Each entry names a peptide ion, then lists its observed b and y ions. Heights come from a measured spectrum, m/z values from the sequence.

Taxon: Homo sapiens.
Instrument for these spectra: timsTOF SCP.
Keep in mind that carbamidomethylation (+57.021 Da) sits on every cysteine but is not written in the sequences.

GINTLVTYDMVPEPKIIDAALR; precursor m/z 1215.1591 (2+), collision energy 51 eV
171.113 ... 97 <b(2)>
285.156 ... 752 <b(3)>
386.203 ... 999 <b(4)>
430.277 ... 956 <y(4)>
499.287 ... 591 <b(5)>
545.304 ... 634 <y(5)>
598.356 ... 945 <b(6)>
658.388 ... 494 <y(6)>
699.404 ... 580 <b(7)>
899.567 ... 516 <y(8)>
977.494 ... 505 <b(9)>
996.620 ... 548 <y(9)>
1108.534 ... 387 <b(10)>
1207.603 ... 269 <b(11)>
1222.715 ... 698 <y(11)>
1321.784 ... 118 <y(12)>

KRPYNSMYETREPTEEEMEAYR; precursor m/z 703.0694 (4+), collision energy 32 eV
285.203 ... 268 <b(2)>
338.182 ... 357 <y(2)>
373.701 ... 747 <b(6)++>
409.219 ... 382 <y(3)>
439.221 ... 349 <b(7)++>
520.753 ... 252 <b(8)++>
528.719 ... 528 <y(8)++>
538.262 ... 999 <y(4)>
545.319 ... 154 <b(4)>
585.274 ... 617 <b(9)++>
659.362 ... 382 <b(5)>
669.302 ... 601 <y(5)>
713.848 ... 268 <b(11)++>
746.394 ... 211 <b(6)>
770.341 ... 439 <y(12)++>
778.370 ... 398 <b(12)++>
798.345 ... 617 <y(6)>
877.420 ... 146 <b(14)++>
877.435 ... 203 <b(7)>
885.386 ... 390 <y(14)++>
927.388 ... 284 <y(7)>
941.941 ... 528 <b(15)++>
966.918 ... 479 <y(15)++>
1006.463 ... 276 <b(16)++>
1056.430 ... 203 <y(8)>
1075.954 ... 73 <y(17)++>

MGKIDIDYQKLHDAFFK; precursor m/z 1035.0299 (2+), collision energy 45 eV
294.181 ... 971 <y(2)>
430.248 ... 916 <b(4)>
441.250 ... 694 <y(3)>
512.287 ... 125 <y(4)>
545.275 ... 611 <b(5)>
627.314 ... 999 <y(5)>
658.359 ... 805 <b(6)>
764.373 ... 805 <y(6)>
773.386 ... 139 <b(7)>
877.457 ... 652 <y(7)>
936.450 ... 166 <b(8)>
1005.552 ... 569 <y(8)>
1296.674 ... 153 <y(10)>

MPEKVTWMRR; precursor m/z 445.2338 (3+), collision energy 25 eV
229.101 ... 240 <b(2)>
358.143 ... 195 <b(3)>
424.732 ... 383 <y(6)++>
488.779 ... 263 <y(7)++>
553.300 ... 214 <y(8)++>
601.827 ... 999 <y(9)++>
648.340 ... 75 <y(4)>
749.388 ... 41 <y(5)>
848.456 ... 188 <y(6)>

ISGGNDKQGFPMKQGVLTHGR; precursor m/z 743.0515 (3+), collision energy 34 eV
341.703 ... 884 <y(6)++>
369.199 ... 583 <y(3)>
429.209 ... 999 <b(5)>
434.243 ... 385 <y(8)++>
470.247 ... 822 <y(4)>
498.291 ... 385 <y(9)++>
502.743 ... 843 <b(10)++>
544.236 ... 562 <b(6)>
551.270 ... 916 <b(11)++>
583.331 ... 947 <y(5)>
612.338 ... 801 <y(11)++>
680.838 ... 552 <b(13)++>
682.399 ... 229 <y(6)>
685.872 ... 354 <y(12)++>
714.382 ... 677 <y(13)++>
739.421 ... 583 <y(7)>
744.867 ... 697 <b(14)++>
773.378 ... 645 <b(15)++>
778.412 ... 666 <y(14)++>
800.390 ... 323 <b(8)>
822.912 ... 989 <b(16)++>
842.459 ... 593 <y(15)++>
867.480 ... 375 <y(8)>
995.574 ... 198 <y(9)>
1004.480 ... 239 <b(10)>
1057.532 ... 479 <y(20)++>
1427.758 ... 531 <y(13)>

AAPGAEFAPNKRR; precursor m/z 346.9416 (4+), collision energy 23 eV
335.709 ... 999 <y(5)++>
371.228 ... 653 <y(6)++>
444.762 ... 633 <y(7)++>
509.283 ... 633 <y(8)++>
544.802 ... 89 <y(9)++>
573.312 ... 425 <y(10)++>
670.411 ... 603 <y(5)>
741.448 ... 267 <y(6)>

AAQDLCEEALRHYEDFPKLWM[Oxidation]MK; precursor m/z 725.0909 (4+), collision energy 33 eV
386.167 ... 342 <b(4)>
425.189 ... 405 <y(3)>
475.254 ... 999 <y(7)++>
499.251 ... 405 <b(5)>
548.788 ... 315 <y(8)++>
606.301 ... 648 <y(9)++>
611.268 ... 414 <y(4)>
724.352 ... 279 <y(5)>
949.500 ... 162 <y(7)>
1211.595 ... 504 <y(9)>
1256.595 ... 216 <y(19)++>
1503.701 ... 477 <y(11)>

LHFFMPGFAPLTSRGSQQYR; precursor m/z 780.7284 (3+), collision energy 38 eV
251.150 ... 999 <b(2)>
338.182 ... 122 <y(2)>
387.194 ... 169 <b(6)++>
398.219 ... 299 <b(3)>
466.241 ... 337 <y(3)>
545.287 ... 472 <b(4)>
594.299 ... 38 <y(4)>
646.839 ... 198 <y(11)++>
676.328 ... 228 <b(5)>
680.350 ... 93 <b(12)++>
682.357 ... 367 <y(12)++>
738.353 ... 38 <y(6)>
784.402 ... 287 <y(14)++>
832.929 ... 371 <y(15)++>
898.449 ... 169 <y(16)++>
971.983 ... 270 <y(17)++>
977.470 ... 160 <b(8)>
1045.517 ... 379 <y(18)++>

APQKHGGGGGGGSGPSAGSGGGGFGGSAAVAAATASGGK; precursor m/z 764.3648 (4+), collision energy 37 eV
297.156 ... 410 <b(3)>
348.188 ... 291 <y(4)>
416.730 ... 410 <y(10)++>
419.225 ... 343 <y(5)>
520.273 ... 529 <y(6)>
553.260 ... 336 <b(14)++>
591.310 ... 552 <y(7)>
645.303 ... 574 <b(16)++>
662.347 ... 492 <y(8)>
680.821 ... 447 <b(17)++>
709.332 ... 231 <b(18)++>
733.374 ... 253 <b(8)>
733.384 ... 999 <y(9)>
752.848 ... 395 <b(19)++>
809.869 ... 529 <b(21)++>
832.452 ... 410 <y(10)>
838.380 ... 418 <b(22)++>
866.891 ... 611 <b(23)++>
903.489 ... 395 <y(11)>
940.425 ... 231 <b(24)++>
968.936 ... 336 <b(25)++>
974.527 ... 268 <y(12)>
997.447 ... 365 <b(26)++>
1105.513 ... 171 <b(14)>
1112.000 ... 403 <b(29)++>

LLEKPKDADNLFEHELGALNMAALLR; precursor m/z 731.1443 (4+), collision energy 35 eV
227.175 ... 254 <b(2)>
288.203 ... 243 <y(2)>
337.705 ... 240 <y(6)++>
356.218 ... 309 <b(3)>
401.287 ... 225 <y(3)>
472.324 ... 999 <y(4)>
484.313 ... 185 <b(4)>
543.361 ... 621 <y(5)>
562.801 ... 185 <b(10)++>
581.366 ... 316 <b(5)>
619.343 ... 251 <b(11)++>
674.402 ... 628 <y(6)>
704.890 ... 200 <y(13)++>
757.398 ... 211 <b(13)++>
788.445 ... 370 <y(7)>
824.488 ... 116 <b(7)>
825.928 ... 149 <b(14)++>
890.449 ... 164 <b(15)++>
899.488 ... 458 <y(16)++>
901.529 ... 73 <y(8)>
946.991 ... 145 <b(16)++>
975.502 ... 69 <b(17)++>
1010.552 ... 131 <b(9)>
1011.021 ... 185 <b(18)++>
1029.587 ... 113 <y(10)>
1067.563 ... 145 <b(19)++>
1124.584 ... 167 <b(20)++>
1124.595 ... 116 <b(10)>
1142.671 ... 33 <y(11)>

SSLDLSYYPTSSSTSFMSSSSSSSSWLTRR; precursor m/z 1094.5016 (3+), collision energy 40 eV
288.155 ... 999 <b(3)>
366.219 ... 377 <y(5)++>
403.182 ... 540 <b(4)>
453.251 ... 285 <y(7)++>
516.266 ... 652 <b(5)>
540.283 ... 683 <y(9)++>
603.298 ... 785 <b(6)>
670.831 ... 652 <y(12)++>
766.362 ... 387 <b(7)>
929.425 ... 500 <b(8)>
1034.474 ... 601 <y(19)++>
1177.040 ... 469 <y(22)++>
1258.572 ... 398 <y(23)++>
1340.103 ... 459 <y(24)++>

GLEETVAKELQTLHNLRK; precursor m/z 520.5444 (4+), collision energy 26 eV
334.204 ... 999 <y(5)++>
390.746 ... 623 <y(6)++>
416.298 ... 360 <y(3)>
441.269 ... 503 <y(7)++>
505.299 ... 503 <y(8)++>
626.362 ... 464 <y(10)++>
725.928 ... 480 <y(12)++>

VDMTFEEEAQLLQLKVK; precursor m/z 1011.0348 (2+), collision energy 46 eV
346.143 ... 743 <b(3)>
374.276 ... 569 <y(3)>
447.191 ... 511 <b(4)>
487.360 ... 743 <y(4)>
615.419 ... 941 <y(5)>
723.302 ... 999 <b(6)>
728.503 ... 523 <y(6)>
841.587 ... 105 <y(7)>
852.344 ... 256 <b(7)>
969.646 ... 441 <y(8)>
1040.683 ... 581 <y(9)>
1180.483 ... 116 <b(10)>